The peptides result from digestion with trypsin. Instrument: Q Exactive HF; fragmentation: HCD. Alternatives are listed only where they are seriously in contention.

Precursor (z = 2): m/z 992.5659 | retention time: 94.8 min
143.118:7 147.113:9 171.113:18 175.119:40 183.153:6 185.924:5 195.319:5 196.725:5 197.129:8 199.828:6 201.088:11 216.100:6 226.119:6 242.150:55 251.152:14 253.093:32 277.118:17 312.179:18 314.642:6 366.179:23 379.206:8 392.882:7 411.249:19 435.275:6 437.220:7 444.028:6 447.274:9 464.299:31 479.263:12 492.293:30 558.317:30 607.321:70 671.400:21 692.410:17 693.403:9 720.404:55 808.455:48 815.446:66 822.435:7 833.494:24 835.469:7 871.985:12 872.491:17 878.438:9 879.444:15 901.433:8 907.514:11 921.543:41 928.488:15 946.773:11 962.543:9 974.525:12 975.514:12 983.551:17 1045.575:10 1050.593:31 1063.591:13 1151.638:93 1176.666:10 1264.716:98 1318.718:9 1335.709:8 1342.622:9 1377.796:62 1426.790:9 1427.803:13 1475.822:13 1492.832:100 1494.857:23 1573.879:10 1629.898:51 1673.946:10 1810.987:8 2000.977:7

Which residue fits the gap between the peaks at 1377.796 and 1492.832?
Subtraction gives 115.036, which matches the residue mass of aspartate (D) (115.027).

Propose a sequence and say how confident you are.
GLALHDILTEIHLFVHR [99%]

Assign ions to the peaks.
y1 175.119 | y2 312.179 | y3 411.249 | y4 558.317 | y5 671.400 | y6 808.455 | y7 921.543 | y8 1050.593 | y9 1151.638 | y10 1264.716 | y11 1377.796 | y12 1492.832 | y13 1629.898 | y13++ 815.446 | y14++ 871.985 | y15++ 907.514 | b2 171.113 | b3 242.150 | b5 492.293 | b6 607.321 | b7 720.404 | b8 833.494 | b10 1063.591 | b11 1176.666 | b13 1426.790 | b14 1573.879 | y12-NH3 1475.822 | b10-H2O 1045.575 | a2 143.118 | a5 464.299 | a7 692.410 | prec-H2O++ 983.551 | int. LH 251.152 | int. HD 253.093 | int. LHD 366.179 | int. LALH 435.275 | int. LHDI 479.263 | y14++ isotope 872.491 | b13 isotope 1427.803

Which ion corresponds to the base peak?
You are looking at y12 at m/z 1492.832, which corresponds to the last 12 residues (DILTEIHLFVHR), charge 1+.

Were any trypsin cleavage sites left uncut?
None.

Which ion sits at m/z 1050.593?
Ion y8 is the peak at m/z 1050.593: the last 8 residues (EIHLFVHR), charge 1+.